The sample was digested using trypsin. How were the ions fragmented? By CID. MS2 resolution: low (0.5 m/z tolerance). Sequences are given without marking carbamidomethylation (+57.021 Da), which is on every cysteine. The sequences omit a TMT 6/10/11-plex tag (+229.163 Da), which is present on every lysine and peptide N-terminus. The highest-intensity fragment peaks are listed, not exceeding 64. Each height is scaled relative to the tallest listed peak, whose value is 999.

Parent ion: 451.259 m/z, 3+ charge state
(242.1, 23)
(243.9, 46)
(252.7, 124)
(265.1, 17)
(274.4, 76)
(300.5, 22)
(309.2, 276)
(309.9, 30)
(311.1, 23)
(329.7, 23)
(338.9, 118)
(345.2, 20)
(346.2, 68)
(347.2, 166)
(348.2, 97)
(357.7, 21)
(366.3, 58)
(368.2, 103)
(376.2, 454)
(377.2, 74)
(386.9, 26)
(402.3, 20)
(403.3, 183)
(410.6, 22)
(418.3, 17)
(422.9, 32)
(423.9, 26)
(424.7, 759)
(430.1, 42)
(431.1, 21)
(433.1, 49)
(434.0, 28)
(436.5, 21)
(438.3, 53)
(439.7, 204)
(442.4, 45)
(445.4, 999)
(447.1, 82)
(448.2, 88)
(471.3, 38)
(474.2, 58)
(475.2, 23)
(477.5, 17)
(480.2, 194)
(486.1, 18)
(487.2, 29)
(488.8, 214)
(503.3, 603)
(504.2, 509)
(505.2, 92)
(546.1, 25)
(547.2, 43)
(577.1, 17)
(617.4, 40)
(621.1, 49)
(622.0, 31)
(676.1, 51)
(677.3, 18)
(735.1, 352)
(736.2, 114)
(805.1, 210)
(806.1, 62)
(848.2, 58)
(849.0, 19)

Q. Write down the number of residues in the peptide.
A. The peptide is 7 residues long.

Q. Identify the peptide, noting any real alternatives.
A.
1. DEFNLQK	firm, 99%

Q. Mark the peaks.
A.
- precursor-H2O^3, 445.4
- b5^2, 424.7
- y1, 376.2
- b4, 735.1
- y3^2, 309.2
- b6^2, 488.8
- y5^2, 439.7
- y2^2, 252.7
- b4+i, 736.2
- b4^2, 368.2
- y1+i, 377.2
- b2, 474.2
- y4^2, 366.3
- b3, 621.1
- y3, 617.4
- b2+i, 475.2
- b1, 345.2

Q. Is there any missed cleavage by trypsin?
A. None.

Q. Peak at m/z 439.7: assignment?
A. The ion observed at m/z 439.7 is y5^2. It represents the last 5 residues (FNLQK), charge 2+.

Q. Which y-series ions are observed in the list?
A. y1, y2, y3, y4 and y5.